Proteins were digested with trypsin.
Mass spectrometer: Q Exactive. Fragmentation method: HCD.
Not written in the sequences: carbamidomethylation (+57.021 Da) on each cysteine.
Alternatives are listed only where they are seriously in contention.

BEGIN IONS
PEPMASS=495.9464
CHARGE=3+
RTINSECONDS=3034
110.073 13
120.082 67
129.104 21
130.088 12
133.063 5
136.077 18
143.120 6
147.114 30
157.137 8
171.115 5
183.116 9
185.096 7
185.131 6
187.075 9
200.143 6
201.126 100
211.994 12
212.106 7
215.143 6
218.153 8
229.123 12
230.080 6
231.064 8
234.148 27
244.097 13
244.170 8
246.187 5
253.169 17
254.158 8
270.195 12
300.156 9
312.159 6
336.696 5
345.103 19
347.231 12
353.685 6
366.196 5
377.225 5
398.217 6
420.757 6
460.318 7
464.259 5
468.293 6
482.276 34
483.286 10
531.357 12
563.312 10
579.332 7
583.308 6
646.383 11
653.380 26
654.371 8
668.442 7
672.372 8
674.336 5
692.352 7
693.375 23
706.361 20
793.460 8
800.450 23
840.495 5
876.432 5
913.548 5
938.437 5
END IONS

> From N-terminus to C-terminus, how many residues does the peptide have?
The peptide has 13 residues.

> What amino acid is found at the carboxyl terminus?
Residue: lysine (K).

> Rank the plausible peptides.
LRPDPNFDALISK (0.99)

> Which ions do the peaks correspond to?
immonium F = 120.082; b4 = 482.276; y1 = 147.114; y2 = 234.148; b6 = 693.375; y1-H2O = 129.104; b2-NH3 = 253.169; b2 = 270.195; y3 = 347.231; y5 = 531.357; y1-NH3 = 130.088; y6 = 646.383; internal-DAL = 300.156; y7 = 793.460; y4 = 460.318; b5 = 579.332; b8-NH3 = 938.437

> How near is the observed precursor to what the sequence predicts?
We calculate m/z 495.9402, so the error is +12.5 ppm.

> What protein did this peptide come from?
E3 ubiquitin-protein ligase RING1 (RING1, Q06587), residues 97 to 109 (not unique: other genes encoding it, 1).

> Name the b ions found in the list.
b2, b4, b5 and b6.

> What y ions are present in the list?
y1, y2, y3, y4, y5, y6 and y7.